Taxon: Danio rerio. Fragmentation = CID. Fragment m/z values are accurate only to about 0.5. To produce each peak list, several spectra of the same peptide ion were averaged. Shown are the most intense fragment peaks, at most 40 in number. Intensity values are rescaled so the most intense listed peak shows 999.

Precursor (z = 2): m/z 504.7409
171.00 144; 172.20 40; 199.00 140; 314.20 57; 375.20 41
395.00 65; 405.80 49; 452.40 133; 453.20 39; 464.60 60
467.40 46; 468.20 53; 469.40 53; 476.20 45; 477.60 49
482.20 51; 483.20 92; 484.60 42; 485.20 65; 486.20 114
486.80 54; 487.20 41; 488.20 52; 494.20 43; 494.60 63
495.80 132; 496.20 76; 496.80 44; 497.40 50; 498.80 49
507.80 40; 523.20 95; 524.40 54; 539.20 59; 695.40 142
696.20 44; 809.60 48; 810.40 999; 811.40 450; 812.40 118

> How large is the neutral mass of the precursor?
Computed: 1007.467 Da. Method: (m/z − 1.00728) × 2.

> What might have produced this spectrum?
VVDGDAGGYR
Estimated probability: 0.99
Alternative assignments: -

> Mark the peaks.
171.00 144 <a2+>; 172.20 40 <?>; 199.00 140 <b2+>; 314.20 57 <b3+>; 375.20 41 <?>
395.00 65 <?>; 405.80 49 <y8++>; 452.40 133 <y4+>; 453.20 39 <y4+ isotope>; 464.60 60 <?>
467.40 46 <?>; 468.20 53 <b5-H2O+>; 469.40 53 <?>; 476.20 45 <?>; 477.60 49 <?>
482.20 51 <?>; 483.20 92 <?>; 484.60 42 <?>; 485.20 65 <?>; 486.20 114 <b5+>
486.80 54 <?>; 487.20 41 <?>; 488.20 52 <?>; 494.20 43 <?>; 494.60 63 <?>
495.80 132 <prec-H2O++>; 496.20 76 <?>; 496.80 44 <?>; 497.40 50 <?>; 498.80 49 <?>
507.80 40 <?>; 523.20 95 <y5+>; 524.40 54 <?>; 539.20 59 <b6-H2O+>; 695.40 142 <y7+>
696.20 44 <?>; 809.60 48 <?>; 810.40 999 <y8+>; 811.40 450 <y8+ isotope>; 812.40 118 <?>

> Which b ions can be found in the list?
b2, b3 and b5.

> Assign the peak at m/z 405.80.
The signal at m/z 405.80 is annotated y8++: the last 8 residues (DGDAGGYR), charge 2+.